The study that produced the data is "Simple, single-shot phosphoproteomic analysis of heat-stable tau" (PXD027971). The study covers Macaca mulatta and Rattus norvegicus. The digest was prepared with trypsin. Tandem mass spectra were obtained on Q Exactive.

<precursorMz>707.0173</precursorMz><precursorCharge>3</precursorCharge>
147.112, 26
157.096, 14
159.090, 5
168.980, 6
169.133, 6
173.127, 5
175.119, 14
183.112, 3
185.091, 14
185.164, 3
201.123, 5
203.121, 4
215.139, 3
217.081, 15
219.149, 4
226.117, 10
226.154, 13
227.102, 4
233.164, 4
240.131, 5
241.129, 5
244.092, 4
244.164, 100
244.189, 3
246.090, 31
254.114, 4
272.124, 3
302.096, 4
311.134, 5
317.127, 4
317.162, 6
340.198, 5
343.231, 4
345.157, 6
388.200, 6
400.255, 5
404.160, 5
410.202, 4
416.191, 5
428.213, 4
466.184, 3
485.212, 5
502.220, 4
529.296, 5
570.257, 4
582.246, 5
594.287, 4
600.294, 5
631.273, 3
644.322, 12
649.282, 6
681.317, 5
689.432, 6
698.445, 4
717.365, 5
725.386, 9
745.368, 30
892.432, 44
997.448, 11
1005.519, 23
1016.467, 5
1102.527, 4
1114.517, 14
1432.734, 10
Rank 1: GGMVASPSPSGSVLFTDEGVPK - confident
Modifications: none | Error: -0.1 ppm | Cleavages seen: 13 of 21 | Order taken from the database: G1-M3, S6-S8, P9-V13
Peak identities: 147.112 (y1), 157.096 (internal-GV), 185.091 (internal-SP), 217.081 (internal-TD), 226.154 (y2-H2O), 244.164 (y2), 246.090 (b3), 254.114 (internal-SPS-H2O), 272.124 (internal-SPS), 302.096 (internal-DEG), 317.162 (a4), 343.231 (y3), 345.157 (b4), 388.200 (a5), 400.255 (y4), 416.191 (b5), 428.213 (internal-PSGSV), 485.212 (b6-H2O), 529.296 (y5), 644.322 (y6), 745.368 (y7), 892.432 (y8), 1005.519 (y9), 1114.517 (b13), 1432.734 (y14)